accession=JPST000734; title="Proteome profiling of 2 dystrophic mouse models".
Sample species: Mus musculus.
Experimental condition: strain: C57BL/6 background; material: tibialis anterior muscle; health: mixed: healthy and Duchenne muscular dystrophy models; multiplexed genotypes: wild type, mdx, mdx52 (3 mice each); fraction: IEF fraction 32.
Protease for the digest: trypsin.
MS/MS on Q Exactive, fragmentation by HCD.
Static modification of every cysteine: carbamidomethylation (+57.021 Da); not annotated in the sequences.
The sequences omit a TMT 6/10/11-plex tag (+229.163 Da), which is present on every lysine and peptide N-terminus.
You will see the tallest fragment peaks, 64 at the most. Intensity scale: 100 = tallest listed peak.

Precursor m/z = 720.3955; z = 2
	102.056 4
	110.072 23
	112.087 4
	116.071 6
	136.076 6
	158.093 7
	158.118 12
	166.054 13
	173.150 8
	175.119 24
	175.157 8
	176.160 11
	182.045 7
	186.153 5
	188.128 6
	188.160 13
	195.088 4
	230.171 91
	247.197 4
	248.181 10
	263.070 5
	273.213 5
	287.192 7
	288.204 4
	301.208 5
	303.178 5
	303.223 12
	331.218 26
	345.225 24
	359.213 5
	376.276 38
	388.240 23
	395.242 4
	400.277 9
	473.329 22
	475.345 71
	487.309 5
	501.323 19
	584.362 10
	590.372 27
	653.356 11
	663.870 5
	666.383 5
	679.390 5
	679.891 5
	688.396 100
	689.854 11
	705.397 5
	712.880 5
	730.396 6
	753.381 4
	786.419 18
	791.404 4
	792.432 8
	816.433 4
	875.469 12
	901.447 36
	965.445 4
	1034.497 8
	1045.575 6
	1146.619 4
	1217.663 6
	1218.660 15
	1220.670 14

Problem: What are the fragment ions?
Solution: 376.28 (y1), 475.35 (y2), 590.37 (y3), 705.40 (y4), 792.43 (y5), 331.22 (b1), 388.24 (b2), 501.32 (b3), 965.45 (b7), 875.47 (y6-CH4SO), 1045.58 (y8-CH4SO), 584.36 (b4-CH4SO), 786.42 (b6-CH4SO), 901.45 (b7-CH4SO), 303.22 (a1), 473.33 (a3), 688.40 (precursor-CH4SO²⁺), 230.17 (cleaved tag)

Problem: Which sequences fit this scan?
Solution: TGLM[Oxidation]SDDVK (confidence 99%)

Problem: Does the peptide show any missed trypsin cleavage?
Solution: There are none.

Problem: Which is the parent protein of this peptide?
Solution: HECT-type E3 ubiquitin transferase (Herc1, E9PZP8), residues 2440 to 2448.